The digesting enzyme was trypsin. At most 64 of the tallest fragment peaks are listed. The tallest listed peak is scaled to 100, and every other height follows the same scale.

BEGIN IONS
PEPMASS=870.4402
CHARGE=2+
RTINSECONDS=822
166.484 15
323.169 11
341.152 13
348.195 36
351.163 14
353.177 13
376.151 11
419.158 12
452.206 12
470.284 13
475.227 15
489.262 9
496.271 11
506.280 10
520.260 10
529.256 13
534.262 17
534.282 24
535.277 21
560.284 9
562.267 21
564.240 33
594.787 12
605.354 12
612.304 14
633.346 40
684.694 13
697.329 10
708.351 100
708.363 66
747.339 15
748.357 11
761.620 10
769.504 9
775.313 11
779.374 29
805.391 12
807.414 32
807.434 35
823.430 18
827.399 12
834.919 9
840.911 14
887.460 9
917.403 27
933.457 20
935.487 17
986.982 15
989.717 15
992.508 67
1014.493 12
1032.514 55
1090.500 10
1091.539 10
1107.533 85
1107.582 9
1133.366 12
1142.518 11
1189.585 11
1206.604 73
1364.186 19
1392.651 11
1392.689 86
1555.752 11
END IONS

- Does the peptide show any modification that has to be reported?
  No, none.

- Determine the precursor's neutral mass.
  The value is 1738.866 Da, the product of (m/z − 1.00728) and 2.

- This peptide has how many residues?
  A total of 15 residues.

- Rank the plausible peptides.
  ALYWVDGQVPDYVSK, probability 0.99

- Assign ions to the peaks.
  b3 (348.195); internal PDY (376.151); y4 (496.271); a4 (506.280); b4 (534.262); y11-H2O 2+ (594.787); b5 (633.346); y6 (708.351); b6 (748.357); b7 (805.391); y7 (807.434); y14 2+ (834.919); b8 (933.457); y8 (935.487); y9 (992.508); b9-H2O (1014.493); b9 (1032.514); y10-NH3 (1090.500); y10 (1107.533); y11-NH3 (1189.585); y11 (1206.604); y12 (1392.689); y13 (1555.752)